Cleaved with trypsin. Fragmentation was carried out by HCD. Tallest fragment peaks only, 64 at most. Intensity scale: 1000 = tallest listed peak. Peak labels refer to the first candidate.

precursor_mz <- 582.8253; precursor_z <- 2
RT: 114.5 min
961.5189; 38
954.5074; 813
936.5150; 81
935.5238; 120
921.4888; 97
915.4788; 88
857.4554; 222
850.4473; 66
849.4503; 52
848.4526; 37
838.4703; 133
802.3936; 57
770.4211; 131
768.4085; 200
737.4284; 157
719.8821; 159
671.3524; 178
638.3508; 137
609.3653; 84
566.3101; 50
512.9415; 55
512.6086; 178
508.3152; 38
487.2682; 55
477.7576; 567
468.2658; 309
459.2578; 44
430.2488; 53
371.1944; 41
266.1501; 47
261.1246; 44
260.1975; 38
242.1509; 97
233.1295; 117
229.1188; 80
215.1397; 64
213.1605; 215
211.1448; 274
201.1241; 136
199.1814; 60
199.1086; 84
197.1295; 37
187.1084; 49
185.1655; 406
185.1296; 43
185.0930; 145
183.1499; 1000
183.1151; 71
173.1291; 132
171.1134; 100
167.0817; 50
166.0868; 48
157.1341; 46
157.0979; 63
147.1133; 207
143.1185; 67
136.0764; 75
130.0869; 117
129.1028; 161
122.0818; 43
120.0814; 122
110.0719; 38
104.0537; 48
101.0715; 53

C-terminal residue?
Residue: lysine (K).

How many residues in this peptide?
11 amino acid residues.

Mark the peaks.
ion	m/z
y1	147.1133
y3	430.2488
y4	487.2682
y6	671.3524
y7	770.4211
y8	857.4554
y9	954.5074
y9^2	477.7576
b2	211.1448
y1-H2O	129.1028
y1-NH3	130.0869
a2	183.1499
int PS-CO	157.0979
int PS-H2O	167.0817
int PS	185.0930
int SV	187.1084
int PSVS	371.1944

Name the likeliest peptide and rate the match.
PIPSVSPGPWK
Assignment confidence: very strong
Competing matches: none

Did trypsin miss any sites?
Missed cleavages: none.

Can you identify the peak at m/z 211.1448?
Peak at m/z 211.1448, assigned b2: the first 2 residues (PI), charge 1+.

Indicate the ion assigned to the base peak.
Peak m/z 183.1499 -> a2: the first 2 residues (PI), charge 1+, minus CO.

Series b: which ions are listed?
b2.